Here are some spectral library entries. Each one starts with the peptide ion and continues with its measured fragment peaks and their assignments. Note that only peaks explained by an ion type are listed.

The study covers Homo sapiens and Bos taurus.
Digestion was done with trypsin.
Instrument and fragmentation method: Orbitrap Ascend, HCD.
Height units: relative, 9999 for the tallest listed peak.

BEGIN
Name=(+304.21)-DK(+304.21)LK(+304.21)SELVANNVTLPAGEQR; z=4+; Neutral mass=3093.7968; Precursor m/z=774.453
# ProductMz,rel. int.,assignment
175.1169,817,y1
303.1770,1208,y2
329.1662,2637,y6++
538.6739,966,b6+++
560.2704,969,y5
609.3812,3053,b8+++
633.0703,1946,b9+++
657.3253,9999,y6
671.0821,3368,b10+++
709.0936,7965,b11+++
742.1137,5627,b12+++
770.4210,4974,y7
807.4933,1837,b6++
864.0491,794,b7++
871.4594,7986,y8
949.0872,830,b9++
970.5242,1517,y9
1084.5862,4974,y10
1198.6346,824,y11
1269.6555,1104,y12
END
Probability: 99%

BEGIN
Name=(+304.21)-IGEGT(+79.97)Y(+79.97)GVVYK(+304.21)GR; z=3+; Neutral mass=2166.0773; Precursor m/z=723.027
# ProductMz,rel. int.,assignment
175.1175,268,y1
232.1380,252,y2
305.2124,218,tag ion
390.2993,260,a1
414.2530,409,y4++
418.2948,627,b1
463.7862,340,y5++
475.3156,117,b2
541.8302,135,y7++
604.3553,301,b3
647.4065,108,y3-NH3
661.3785,130,b4
663.3420,497,y8++
690.3673,9999,p-H3PO4+++
717.0252,117,p-H2O+++
733.3704,304,y10-H3PO4++
744.4144,360,b5-H3PO4
826.4031,483,y12-H3PO4++
827.4982,211,y4
875.3940,111,y12++
926.5606,104,y5
END
Probability: 99%

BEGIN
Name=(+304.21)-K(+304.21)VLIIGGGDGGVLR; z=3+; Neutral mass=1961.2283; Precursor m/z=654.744
# ProductMz,rel. int.,assignment
175.1171,2738,y1
305.2125,2707,tag ion
369.2581,1932,b1++
418.7887,4362,b2++
475.3340,6764,b3++
501.3092,9999,y5
531.8788,9177,b4++
588.4185,6050,b5++
616.9209,1742,b6++
730.3795,1328,y8
731.4679,4965,b9++
787.4077,6193,y9
900.4767,5358,y10
1013.5662,2790,y11
1225.7159,1661,y13
END
Probability: 99%

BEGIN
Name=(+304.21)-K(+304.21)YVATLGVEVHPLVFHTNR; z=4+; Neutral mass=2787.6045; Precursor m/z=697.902
# ProductMz,rel. int.,assignment
175.1159,520,y1
237.1324,639,internal VH
492.2687,3588,y8++
500.3254,821,b3++
527.2736,846,y4
535.8499,1266,b4++
551.7916,687,y9-H2O++
586.3691,756,b5++
602.6931,1907,b11+++
642.9006,1261,b6++
671.4184,2949,b7++
674.3369,1687,y5
693.6550,901,p-NH3++++
720.9556,1137,b8++
773.4083,1348,y6
785.4736,7130,b9++
835.0185,3706,b10++
983.5325,9999,y8
END
Probability: 99%